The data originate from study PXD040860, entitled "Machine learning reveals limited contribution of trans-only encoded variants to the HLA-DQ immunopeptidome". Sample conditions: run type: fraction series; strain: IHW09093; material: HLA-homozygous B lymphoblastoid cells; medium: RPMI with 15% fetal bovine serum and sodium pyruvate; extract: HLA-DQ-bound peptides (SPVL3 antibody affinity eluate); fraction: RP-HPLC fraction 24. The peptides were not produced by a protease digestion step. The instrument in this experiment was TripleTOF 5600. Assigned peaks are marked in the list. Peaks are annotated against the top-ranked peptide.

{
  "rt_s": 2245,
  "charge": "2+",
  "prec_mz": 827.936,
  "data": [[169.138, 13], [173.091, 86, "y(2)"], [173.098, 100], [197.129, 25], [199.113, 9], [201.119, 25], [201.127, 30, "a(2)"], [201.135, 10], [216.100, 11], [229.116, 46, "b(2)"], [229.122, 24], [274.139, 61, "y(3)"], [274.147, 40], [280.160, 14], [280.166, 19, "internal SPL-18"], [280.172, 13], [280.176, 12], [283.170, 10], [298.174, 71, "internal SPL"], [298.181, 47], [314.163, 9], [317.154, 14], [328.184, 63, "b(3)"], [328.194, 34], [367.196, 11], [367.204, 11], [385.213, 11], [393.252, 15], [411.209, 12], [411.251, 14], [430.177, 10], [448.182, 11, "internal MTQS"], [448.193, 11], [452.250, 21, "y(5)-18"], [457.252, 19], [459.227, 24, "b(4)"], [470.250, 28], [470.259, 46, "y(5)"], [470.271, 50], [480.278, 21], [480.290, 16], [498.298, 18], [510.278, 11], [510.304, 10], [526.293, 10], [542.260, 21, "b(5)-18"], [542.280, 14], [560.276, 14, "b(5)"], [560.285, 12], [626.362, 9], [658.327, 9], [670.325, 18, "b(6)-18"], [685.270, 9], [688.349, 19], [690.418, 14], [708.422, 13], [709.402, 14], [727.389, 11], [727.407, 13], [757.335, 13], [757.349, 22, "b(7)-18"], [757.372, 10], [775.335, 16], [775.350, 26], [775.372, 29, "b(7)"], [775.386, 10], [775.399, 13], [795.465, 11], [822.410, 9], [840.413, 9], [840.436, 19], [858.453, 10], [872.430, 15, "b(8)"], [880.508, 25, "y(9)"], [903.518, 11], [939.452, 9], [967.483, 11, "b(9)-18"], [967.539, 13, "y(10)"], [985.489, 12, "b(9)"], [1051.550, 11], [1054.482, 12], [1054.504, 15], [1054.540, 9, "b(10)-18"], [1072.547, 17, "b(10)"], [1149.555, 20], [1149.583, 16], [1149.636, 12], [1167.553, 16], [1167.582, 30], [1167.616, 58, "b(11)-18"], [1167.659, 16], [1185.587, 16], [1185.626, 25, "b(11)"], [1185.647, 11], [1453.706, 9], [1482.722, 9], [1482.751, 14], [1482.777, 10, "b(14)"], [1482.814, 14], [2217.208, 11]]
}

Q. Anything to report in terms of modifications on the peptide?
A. The answer is no.

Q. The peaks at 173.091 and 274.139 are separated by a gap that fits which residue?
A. The two peaks differ by 101.048; this matches threonine (T), residue mass 101.048.

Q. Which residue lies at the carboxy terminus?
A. G (glycine).

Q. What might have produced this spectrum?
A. DIVMTQSPLSLPVTPG - confident, 99%